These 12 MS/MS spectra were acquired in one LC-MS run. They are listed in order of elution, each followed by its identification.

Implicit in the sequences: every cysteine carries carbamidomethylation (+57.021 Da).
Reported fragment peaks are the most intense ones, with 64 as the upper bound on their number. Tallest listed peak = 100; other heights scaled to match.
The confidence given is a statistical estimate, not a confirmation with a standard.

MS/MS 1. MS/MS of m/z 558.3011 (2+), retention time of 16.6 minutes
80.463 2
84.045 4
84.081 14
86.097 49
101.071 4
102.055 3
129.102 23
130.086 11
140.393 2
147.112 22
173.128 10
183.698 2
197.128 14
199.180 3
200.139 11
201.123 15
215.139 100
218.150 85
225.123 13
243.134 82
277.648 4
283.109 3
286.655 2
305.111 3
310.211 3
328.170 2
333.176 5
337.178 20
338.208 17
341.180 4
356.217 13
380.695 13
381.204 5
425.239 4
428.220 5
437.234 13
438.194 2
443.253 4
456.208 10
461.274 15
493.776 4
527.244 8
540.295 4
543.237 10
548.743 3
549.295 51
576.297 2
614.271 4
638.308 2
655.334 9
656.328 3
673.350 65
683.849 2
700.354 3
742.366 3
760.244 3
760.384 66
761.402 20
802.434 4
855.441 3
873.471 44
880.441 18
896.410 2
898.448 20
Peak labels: immonium E-H2O at 84.045, immonium K-NH3 at 84.081, immonium L/I at 86.097, a1 at 102.055, y1-H2O at 129.102, y1-NH3 at 130.086, y1 at 147.112, y2-H2O at 200.139, y2-NH3 at 201.123, a2 at 215.139, y2 at 218.150, b2-H2O at 225.123, b2 at 243.134, y6-H2O 2+ at 328.170, y3 at 333.176, y6 2+ at 337.178, b3-H2O at 338.208, PDK internal at 341.180, b3 at 356.217, y7 2+ at 380.695, b4-H2O at 425.239, y8 2+ at 437.234, b4 at 443.253, PDKD internal at 456.208, y4 at 461.274, y9 2+ at 493.776, PDKDA internal at 527.244, b5 at 540.295, precursor-H2O 2+ at 549.295, y5 at 576.297, b6 at 655.334, y6-NH3 at 656.328, y6 at 673.350, y7-H2O at 742.366, y7 at 760.384, y8 at 873.471, b8-H2O at 880.441, b8 at 898.448
Putative peptide: ELLSPDKDAK
P(correct): 99%

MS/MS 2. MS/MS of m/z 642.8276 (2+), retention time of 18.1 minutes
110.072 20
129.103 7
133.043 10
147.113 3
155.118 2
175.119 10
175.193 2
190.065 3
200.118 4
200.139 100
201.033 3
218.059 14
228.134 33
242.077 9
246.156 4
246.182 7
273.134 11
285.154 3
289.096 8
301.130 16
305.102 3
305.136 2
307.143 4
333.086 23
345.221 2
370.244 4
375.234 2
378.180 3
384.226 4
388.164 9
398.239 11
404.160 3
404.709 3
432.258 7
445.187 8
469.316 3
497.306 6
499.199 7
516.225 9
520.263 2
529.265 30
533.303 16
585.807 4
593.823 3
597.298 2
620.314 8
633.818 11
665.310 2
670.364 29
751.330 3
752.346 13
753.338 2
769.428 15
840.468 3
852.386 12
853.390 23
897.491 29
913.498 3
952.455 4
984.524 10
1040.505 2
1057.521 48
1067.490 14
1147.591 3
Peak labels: immonium H at 110.072, y1-H2O at 129.103, immonium C(cam) at 133.043, y1 at 147.113, a2 at 273.134, b2 at 301.130, y2 at 307.143, y3 at 378.180, b7 2+ at 404.709, precursor-H2O 2+ at 633.818, y8 at 913.498, y9 at 984.524, y10 at 1147.591
Putative peptide: HYASIVHVACK
P(correct): 90%

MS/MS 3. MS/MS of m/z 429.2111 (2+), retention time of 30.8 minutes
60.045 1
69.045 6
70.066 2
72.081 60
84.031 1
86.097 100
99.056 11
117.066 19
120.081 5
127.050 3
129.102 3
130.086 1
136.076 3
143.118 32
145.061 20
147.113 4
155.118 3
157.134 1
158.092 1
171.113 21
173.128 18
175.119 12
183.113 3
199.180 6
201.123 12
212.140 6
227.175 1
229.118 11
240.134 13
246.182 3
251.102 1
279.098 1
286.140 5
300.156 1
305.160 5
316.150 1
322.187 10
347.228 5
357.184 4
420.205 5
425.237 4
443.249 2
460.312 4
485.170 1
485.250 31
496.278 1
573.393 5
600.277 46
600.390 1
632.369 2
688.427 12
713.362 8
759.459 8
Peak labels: immonium S at 60.045, immonium L/I at 86.097, a2 at 117.066, immonium F at 120.081, b2-H2O at 127.050, immonium Y at 136.076, b2 at 145.061, y1-NH3 at 158.092, SL-CO internal at 173.128, y1 at 175.119, SL-H2O internal at 183.113, SL internal at 201.123, LD internal at 229.118, b3-H2O at 240.134, DY-CO internal at 251.102, DY internal at 279.098, y2-NH3 at 305.160, SLD internal at 316.150, y2 at 322.187, y5 2+ at 357.184, precursor-H2O 2+ at 420.205, y3 at 485.250, y4 at 600.277, y5 at 713.362
Putative peptide: GSLDYFR
P(correct): 99%
Probable co-eluting peptide: VADILTVK, 2+, precursor 429.77. Ions: y1 at 147.113, b2 at 171.113, y2 at 246.182, b3 at 286.140, y3 at 347.228, y4 at 460.312, y5 at 573.393, y6 at 688.427, y7 at 759.459

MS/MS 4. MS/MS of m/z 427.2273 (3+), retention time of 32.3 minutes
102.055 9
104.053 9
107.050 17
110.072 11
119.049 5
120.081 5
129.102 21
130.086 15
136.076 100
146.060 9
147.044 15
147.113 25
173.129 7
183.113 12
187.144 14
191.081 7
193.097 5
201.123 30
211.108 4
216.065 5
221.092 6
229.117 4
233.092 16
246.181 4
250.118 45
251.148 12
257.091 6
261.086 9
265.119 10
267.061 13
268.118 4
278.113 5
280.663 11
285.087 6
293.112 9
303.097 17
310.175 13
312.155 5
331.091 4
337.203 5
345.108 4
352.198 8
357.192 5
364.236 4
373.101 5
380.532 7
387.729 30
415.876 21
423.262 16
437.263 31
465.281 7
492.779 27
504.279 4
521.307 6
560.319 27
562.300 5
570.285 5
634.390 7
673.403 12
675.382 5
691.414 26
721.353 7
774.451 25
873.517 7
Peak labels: immonium E at 102.055, immonium H at 110.072, y1-H2O at 129.102, y1-NH3 at 130.086, immonium Y at 136.076, y1 at 147.113, VT-CO internal at 173.129, VT-H2O internal at 183.113, VT internal at 201.123, EV-H2O internal at 211.108, EV internal at 229.117, a2 at 250.118, IH internal at 251.148, b2-NH3 at 261.086, YE-CO internal at 265.119, b2 at 278.113, y4 2+ at 280.663, YE internal at 293.112, y2 at 310.175, y5 2+ at 337.203, TIH internal at 352.198, IHL internal at 364.236, y6 2+ at 387.729, y3 at 423.262, y7 2+ at 437.263, TIHL internal at 465.281, y8-H2O 2+ at 492.779, y4 at 560.319, y5 at 673.403, y6 at 774.451, y7 at 873.517
Putative peptide: NYEVTIHLYK
P(correct): 99%

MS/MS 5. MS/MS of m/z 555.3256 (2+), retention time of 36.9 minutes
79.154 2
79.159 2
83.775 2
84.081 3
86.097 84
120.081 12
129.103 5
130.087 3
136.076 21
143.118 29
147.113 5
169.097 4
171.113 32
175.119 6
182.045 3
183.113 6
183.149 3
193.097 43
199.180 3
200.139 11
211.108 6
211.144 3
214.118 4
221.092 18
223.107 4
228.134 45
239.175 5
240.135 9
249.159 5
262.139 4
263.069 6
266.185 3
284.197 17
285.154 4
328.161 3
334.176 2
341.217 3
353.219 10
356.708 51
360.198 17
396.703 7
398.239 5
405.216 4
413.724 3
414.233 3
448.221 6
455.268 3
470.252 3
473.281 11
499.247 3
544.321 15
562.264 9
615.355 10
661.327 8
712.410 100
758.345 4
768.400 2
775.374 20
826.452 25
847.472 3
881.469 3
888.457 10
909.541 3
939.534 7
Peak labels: immonium L/I at 86.097, a2 at 143.118, PA internal at 169.097, b2 at 171.113, y1 at 175.119, LN-CO internal at 200.139, LN internal at 228.134, PAA internal at 240.135, b3-H2O at 266.185, b3 at 284.197, ILN internal at 341.217, PAAI internal at 353.219, y8 2+ at 356.708, y4 at 360.198, b4 at 398.239, y9-NH3 2+ at 405.216, y5 at 473.281, y6 at 544.321, y7 at 615.355, y8 at 712.410, y9 at 826.452, b10-NH3 at 847.472, y10 at 939.534
Putative peptide: GILNPAAIGGAR
P(correct): 99%

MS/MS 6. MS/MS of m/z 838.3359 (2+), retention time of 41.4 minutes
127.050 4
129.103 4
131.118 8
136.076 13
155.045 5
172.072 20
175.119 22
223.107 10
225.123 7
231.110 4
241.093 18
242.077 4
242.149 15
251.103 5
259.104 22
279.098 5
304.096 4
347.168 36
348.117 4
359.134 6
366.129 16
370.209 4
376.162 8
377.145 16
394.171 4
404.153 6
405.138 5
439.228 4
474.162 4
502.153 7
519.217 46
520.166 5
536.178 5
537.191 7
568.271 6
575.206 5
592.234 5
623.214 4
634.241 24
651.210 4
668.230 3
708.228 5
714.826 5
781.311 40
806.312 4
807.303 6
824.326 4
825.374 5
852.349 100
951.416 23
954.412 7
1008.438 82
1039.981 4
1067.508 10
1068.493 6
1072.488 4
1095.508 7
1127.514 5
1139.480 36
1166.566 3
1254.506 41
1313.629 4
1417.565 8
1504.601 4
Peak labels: immonium Y at 136.076, b2-NH3 at 155.045, b2 at 172.072, y1 at 175.119, SY-CO internal at 223.107, a3 at 231.110, b3-H2O at 241.093, b3-NH3 at 242.077, SY internal at 251.103, b3 at 259.104, YD internal at 279.098, DMG internal at 304.096, y3 at 347.168, SYD-H2O internal at 348.117, SYD internal at 366.129, b4-H2O at 404.153, b4-NH3 at 405.138, y5 at 519.217, b5-NH3 at 520.166, b5 at 537.191, y6 at 634.241, b6-NH3 at 651.210, b6 at 668.230, b7-NH3 at 708.228, y7 at 781.311, b8-H2O at 806.312, b8-NH3 at 807.303, b8 at 824.326, y8 at 852.349, y9 at 951.416, y10 at 1008.438, y11 at 1139.480, y12 at 1254.506, y13 at 1417.565, y14 at 1504.601
Putative peptide: GNSYDMGVAFDGDGDR
P(correct): 99%
Probable co-eluting peptide: LQQFFNHHM[+15.9949]FVLEQEEYTR, 3+, precursor 838.06. Ions: b2 at 242.149, b3 at 370.209, y3 at 439.228, y4 at 568.271, y6 at 825.374, y7 at 954.412, y9 at 1166.566, y10 at 1313.629

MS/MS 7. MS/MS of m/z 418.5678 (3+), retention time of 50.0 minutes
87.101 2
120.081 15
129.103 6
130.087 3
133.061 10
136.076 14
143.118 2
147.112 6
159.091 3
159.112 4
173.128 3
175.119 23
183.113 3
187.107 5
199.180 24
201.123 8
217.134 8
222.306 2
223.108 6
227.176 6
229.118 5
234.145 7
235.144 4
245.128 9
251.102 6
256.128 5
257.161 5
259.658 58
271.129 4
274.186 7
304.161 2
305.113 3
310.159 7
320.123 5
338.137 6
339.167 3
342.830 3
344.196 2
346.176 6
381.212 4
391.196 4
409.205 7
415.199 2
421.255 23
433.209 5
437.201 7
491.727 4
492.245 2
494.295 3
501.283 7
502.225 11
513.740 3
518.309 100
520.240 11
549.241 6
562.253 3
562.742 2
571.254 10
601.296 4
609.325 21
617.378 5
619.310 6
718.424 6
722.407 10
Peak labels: immonium F at 120.081, immonium Y at 136.076, a2 at 159.112, VT-CO internal at 173.128, y1 at 175.119, VT-H2O internal at 183.113, b2 at 187.107, VT internal at 201.123, PF-CO internal at 217.134, SY-CO internal at 223.108, PF internal at 245.128, SY internal at 251.102, b3-H2O at 256.128, y2-NH3 at 257.161, y4 2+ at 259.658, y2 at 274.186, SSY-H2O internal at 320.123, SSY internal at 338.137, VPF internal at 344.196, a4 at 409.205, y3 at 421.255, b4 at 437.201, y4-NH3 at 501.283, y4 at 518.309, y5 at 617.378, b6-H2O at 619.310, y6 at 718.424
Putative peptide: VSSYVTVPFVR
P(correct): 99%

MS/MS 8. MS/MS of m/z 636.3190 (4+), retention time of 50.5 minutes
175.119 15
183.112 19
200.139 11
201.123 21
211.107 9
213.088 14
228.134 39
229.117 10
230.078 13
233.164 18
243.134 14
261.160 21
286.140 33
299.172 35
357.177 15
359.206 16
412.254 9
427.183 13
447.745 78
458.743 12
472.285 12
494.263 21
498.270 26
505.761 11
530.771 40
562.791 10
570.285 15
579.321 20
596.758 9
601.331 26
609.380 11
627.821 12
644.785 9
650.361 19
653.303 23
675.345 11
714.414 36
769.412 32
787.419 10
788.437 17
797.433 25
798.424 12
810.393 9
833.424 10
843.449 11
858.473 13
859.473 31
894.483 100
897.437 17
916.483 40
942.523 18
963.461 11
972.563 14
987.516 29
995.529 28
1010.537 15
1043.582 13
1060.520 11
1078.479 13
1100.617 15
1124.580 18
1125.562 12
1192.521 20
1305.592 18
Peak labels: a2 at 200.139, b2-NH3 at 211.107, b2 at 228.134, y7 2+ at 447.745, y8 2+ at 498.270, y9 2+ at 562.791, b11-NH3 2+ at 644.785, y5 at 650.361, b11 2+ at 653.303, y6 at 797.433, y20 3+ at 810.393, y14 2+ at 833.424, y7 at 894.483, y8 at 995.529, y9 at 1124.580, b11 at 1305.592
Putative peptide: LNDNEYKLEADIETPFNNFKK
P(correct): 90%

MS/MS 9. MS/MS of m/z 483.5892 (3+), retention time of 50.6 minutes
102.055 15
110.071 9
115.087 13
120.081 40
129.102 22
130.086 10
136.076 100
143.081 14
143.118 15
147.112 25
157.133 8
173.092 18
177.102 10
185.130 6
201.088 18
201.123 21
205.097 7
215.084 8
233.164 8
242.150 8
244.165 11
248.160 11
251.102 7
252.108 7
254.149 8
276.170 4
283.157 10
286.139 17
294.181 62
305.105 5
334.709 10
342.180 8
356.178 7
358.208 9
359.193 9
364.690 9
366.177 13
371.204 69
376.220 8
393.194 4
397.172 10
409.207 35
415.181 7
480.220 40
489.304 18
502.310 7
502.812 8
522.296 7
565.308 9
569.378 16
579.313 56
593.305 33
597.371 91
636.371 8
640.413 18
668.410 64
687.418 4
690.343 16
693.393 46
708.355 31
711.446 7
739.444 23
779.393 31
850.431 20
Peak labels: immonium H at 110.071, immonium F at 120.081, y1-H2O at 129.102, y1-NH3 at 130.086, immonium Y at 136.076, y1 at 147.112, a2 at 201.123, y2 at 248.160, y3-H2O at 358.208, y3-NH3 at 359.193, b3 at 366.177, y3 at 376.220, b4 at 480.220, y4 at 489.304, a5 at 565.308, b5 at 593.305, y5 at 636.371, y6 at 693.393
Putative peptide: DIHNIYGFLQTK
P(correct): 99%
Probable co-eluting peptide: RVDLLAAEGIDFK, 3+, precursor 482.94. Ions: y2 at 294.181, b3 at 371.204, y3 at 409.207, y4 at 522.296, y5 at 579.313, b5 at 597.371, b6 at 668.410, y6 at 708.355, b7 at 739.444, y7 at 779.393, y8 at 850.431

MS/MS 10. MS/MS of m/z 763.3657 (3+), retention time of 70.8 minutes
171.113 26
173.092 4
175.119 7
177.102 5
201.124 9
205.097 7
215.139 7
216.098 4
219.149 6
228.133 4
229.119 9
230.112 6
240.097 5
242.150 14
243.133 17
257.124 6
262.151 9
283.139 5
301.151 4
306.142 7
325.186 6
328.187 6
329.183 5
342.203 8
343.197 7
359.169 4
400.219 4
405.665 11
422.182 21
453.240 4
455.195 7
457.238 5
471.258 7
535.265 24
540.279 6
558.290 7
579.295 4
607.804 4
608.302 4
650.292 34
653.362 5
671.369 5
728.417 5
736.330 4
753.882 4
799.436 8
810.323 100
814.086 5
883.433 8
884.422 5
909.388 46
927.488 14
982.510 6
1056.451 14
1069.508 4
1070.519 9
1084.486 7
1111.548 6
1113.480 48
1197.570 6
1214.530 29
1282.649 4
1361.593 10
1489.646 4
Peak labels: b2 at 171.113, AT internal at 173.092, y1 at 175.119, GF-CO internal at 177.102, SL internal at 201.124, GF internal at 205.097, QS internal at 216.098, DI internal at 229.119, TQ internal at 230.112, b3 at 242.150, QQ internal at 257.124, y2 at 262.151, ATQ-H2O internal at 283.139, ATQ internal at 301.151, FTG internal at 306.142, b4-H2O at 325.186, QSL internal at 329.183, b4 at 343.197, VATQ internal at 400.219, y6 2+ at 405.665, y3 at 422.182, y7 2+ at 455.195, QSLQ internal at 457.238, b5 at 471.258, y4 at 535.265, b6-H2O at 540.279, b6 at 558.290, y5 at 650.292, b7-H2O at 653.362, b7 at 671.369, y12-H2O 2+ at 736.330, b8 at 799.436, y6 at 810.323, y7 at 909.388, b9 at 927.488, y8 at 1056.451, y9 at 1113.480, y10 at 1214.530, y11 at 1361.593, y12 at 1489.646
Putative peptide: AVATQSLQQFTGFVCDICSR
P(correct): 99%

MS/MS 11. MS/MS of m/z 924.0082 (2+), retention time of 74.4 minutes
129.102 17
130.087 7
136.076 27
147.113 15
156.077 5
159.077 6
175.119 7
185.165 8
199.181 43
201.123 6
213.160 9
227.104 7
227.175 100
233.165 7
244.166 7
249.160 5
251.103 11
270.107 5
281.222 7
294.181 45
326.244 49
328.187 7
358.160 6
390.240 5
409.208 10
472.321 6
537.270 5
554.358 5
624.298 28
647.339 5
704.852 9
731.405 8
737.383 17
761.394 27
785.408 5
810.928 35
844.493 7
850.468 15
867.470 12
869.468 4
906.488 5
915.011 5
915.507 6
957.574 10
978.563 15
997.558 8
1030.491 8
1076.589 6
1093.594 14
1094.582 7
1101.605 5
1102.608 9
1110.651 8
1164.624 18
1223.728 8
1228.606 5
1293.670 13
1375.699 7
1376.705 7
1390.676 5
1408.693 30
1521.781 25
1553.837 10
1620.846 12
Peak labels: y1-H2O at 129.102, y1-NH3 at 130.087, y1 at 147.113, LV-CO internal at 185.165, a2 at 199.181, LS internal at 201.123, LV internal at 213.160, b2 at 227.175, y2 at 294.181, b3 at 326.244, VLD internal at 328.187, LDE internal at 358.160, y3 at 409.208, y4 at 537.270, b5 at 554.358, y5 at 624.298, y11 2+ at 647.339, y12 2+ at 704.852, y6 at 737.383, y13 2+ at 761.394, y14 2+ at 810.928, y7 at 850.468, y15 2+ at 867.470, b8 at 869.468, precursor-H2O 2+ at 915.011, precursor-NH3 2+ at 915.507, y8 at 978.563, b9 at 997.558, y9 at 1093.594, b10 at 1110.651, y10 at 1164.624, b11 at 1223.728, y11 at 1293.670, y12-H2O at 1390.676, y12 at 1408.693, y13 at 1521.781, b14 at 1553.837, y14 at 1620.846
Putative peptide: ILVLDEADKLLSQDFK
P(correct): 99%

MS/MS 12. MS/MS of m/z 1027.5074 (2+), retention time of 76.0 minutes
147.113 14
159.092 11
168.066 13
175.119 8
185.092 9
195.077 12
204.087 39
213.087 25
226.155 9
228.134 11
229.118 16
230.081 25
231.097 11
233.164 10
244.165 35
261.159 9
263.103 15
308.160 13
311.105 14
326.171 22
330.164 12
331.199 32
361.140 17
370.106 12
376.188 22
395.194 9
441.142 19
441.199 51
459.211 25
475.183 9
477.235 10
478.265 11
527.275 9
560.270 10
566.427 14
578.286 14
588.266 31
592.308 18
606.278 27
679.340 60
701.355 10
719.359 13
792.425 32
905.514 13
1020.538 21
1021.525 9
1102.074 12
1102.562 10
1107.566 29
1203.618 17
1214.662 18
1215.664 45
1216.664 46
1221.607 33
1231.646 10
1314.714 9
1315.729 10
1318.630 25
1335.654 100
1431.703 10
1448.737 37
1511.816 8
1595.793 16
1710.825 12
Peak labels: y1 at 147.113, SP internal at 185.092, b2-H2O at 213.087, y2-H2O at 226.155, IN internal at 228.134, LD internal at 229.118, b2 at 231.097, FI-CO internal at 233.164, y2 at 244.165, FI internal at 261.159, DF internal at 263.103, b3-H2O at 326.171, TLD internal at 330.164, y3 at 331.199, LDF internal at 376.188, b4-H2O at 441.199, b4 at 459.211, TLDF internal at 477.235, y4 at 478.265, a5 at 578.286, b5-H2O at 588.266, y5 at 592.308, b5 at 606.278, y6 at 679.340, b6-H2O at 701.355, b6 at 719.359, y7 at 792.425, y8 at 905.514, y9 at 1020.538, y10 at 1107.566, y11 at 1221.607, y12-NH3 at 1318.630, y12 at 1335.654, y13-NH3 at 1431.703, y13 at 1448.737, y14 at 1595.793, y15 at 1710.825
Putative peptide: ETLDFINNSDIISNFSPK
P(correct): 99%

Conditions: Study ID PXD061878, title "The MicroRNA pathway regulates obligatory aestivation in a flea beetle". The specimen is from Psylliodes chrysocephalus. Experimental condition: material: whole body, adult females (pool of 4). Digest: trypsin. Data were collected with HCD fragmentation on Q Exactive.